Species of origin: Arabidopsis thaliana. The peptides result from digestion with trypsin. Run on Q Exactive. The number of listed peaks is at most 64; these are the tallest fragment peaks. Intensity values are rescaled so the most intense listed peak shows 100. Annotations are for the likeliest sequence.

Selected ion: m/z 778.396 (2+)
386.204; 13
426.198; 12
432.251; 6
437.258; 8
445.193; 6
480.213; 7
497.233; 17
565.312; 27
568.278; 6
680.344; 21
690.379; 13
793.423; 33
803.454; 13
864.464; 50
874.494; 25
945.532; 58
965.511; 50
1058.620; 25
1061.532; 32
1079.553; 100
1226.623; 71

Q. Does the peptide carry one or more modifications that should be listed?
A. No reportable modification.

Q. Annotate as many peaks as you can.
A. 437.258 y3 | 565.312 y4 | 680.344 y5 | 793.423 y6 | 864.464 y7 | 965.511 y8 | 1079.553 y9 | 1226.623 y10 | 1061.532 y9-H2O

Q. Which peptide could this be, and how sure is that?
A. SELFNTALDQYVR - confident, 99%

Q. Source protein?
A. Trafficking protein particle complex subunit (At1g51160, A0A384KVJ5), residues 154 to 166.